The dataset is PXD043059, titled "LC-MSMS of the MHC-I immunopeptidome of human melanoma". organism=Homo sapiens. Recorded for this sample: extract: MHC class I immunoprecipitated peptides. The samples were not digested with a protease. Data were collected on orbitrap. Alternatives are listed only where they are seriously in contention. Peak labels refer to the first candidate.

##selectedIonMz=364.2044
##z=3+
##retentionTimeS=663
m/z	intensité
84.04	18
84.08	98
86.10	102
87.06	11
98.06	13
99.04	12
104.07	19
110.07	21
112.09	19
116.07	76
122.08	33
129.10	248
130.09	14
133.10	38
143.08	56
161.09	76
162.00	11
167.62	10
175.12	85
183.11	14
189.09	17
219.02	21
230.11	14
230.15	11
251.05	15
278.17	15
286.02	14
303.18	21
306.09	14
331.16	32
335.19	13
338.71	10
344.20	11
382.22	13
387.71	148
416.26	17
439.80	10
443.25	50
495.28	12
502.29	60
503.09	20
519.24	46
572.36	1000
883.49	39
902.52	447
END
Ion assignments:
y4 572.36
y7 902.52
y6(2+) 387.71
imm. L/I 86.10
imm. K-NH3 84.08
y1 175.12
a2 161.09
y8(2+) 502.29
y7-NH3(2+) 443.25
b5 519.24
internal KSD 331.16
y2 303.18
imm. R-NH3 112.09
imm. Q-NH3 84.04
b2 189.09
y4-NH3(2+) 278.17
y5-H2O(2+) 335.19
y5(2+) 344.20
internal TK 230.15
What it could be:
1. STKSDIRQR: confident
Modifications: none
Precursor error: +2.1 ppm
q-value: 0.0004
Species: Homo sapiens
Stretches of unproven order: I6-R7